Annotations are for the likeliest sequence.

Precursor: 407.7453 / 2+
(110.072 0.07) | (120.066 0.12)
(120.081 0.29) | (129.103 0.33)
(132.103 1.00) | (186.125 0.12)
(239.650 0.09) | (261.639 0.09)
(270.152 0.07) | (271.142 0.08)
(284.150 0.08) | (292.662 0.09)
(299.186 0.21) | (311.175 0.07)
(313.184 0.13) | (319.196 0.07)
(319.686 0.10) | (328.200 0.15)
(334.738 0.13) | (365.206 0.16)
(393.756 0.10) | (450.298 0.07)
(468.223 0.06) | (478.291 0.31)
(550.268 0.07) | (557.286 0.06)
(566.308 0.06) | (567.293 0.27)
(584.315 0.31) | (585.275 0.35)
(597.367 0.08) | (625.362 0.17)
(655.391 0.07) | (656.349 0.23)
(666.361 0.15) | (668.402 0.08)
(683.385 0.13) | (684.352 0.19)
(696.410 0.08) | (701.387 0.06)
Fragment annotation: no ion series assigned
Assignment: no reliable match

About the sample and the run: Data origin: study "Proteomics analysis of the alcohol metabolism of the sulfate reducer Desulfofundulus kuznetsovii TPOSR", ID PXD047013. The sample was sourced from Desulfofundulus sp. TPOSR. Conditions of this sample: strain: TPOSR (DSM 110707); genome: GCF_011393055.1; material: cells; treatment: methanol (20 mM) as electron donor; time: mid-exponential phase. The enzyme used for digestion was trypsin. Precursors were fragmented using HCD; instrument: Orbitrap Exploris 480.